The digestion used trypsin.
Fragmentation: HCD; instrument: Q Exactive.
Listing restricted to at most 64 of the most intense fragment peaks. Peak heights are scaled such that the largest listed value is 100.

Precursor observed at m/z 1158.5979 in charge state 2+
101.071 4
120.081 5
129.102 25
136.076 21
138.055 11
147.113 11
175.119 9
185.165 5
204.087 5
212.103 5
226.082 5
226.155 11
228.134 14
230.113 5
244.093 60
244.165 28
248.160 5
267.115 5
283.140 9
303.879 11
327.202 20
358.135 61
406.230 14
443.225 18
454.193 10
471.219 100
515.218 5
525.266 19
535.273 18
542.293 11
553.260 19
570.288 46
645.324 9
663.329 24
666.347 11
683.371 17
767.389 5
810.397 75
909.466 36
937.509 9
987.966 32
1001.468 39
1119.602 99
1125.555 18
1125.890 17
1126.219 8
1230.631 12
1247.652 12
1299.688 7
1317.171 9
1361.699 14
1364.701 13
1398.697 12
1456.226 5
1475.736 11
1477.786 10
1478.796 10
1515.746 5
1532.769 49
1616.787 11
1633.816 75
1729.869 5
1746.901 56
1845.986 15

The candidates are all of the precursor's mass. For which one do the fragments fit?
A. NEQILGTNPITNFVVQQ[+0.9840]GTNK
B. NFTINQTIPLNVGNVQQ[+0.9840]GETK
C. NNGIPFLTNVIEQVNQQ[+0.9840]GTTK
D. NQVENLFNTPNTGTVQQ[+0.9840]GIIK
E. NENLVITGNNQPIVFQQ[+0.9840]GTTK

E: NENLVITGNNQPIVFQQ[+0.9840]GTTK. Matched b and y ions per candidate: 2 for A, 2 for B, 5 for C, 3 for D and 19 for E.

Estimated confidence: high, 98%
Peak labels:
471.22 b4
1119.60 y10
810.40 y7
1633.82 y15
358.14 b3
244.09 b2
1746.90 y16
1532.77 y14
570.29 b5
909.47 y8
129.10 y1-H2O
663.33 y6
327.20 int NLV
553.26 b5-NH3
443.23 a4
535.27 y5
683.37 b6
406.23 y4
228.13 int NL
1361.70 y12
1247.65 y11
1230.63 y11-NH3
1475.74 y13
147.11 y1
666.35 b6-NH3
542.29 a5
1616.79 y15-NH3
454.19 b4-NH3
645.32 y6-H2O
1729.87 y16-NH3
226.08 b2-H2O
767.39 b7-NH3
1515.75 y14-NH3
248.16 y2
120.08 immonium F
101.07 immonium Q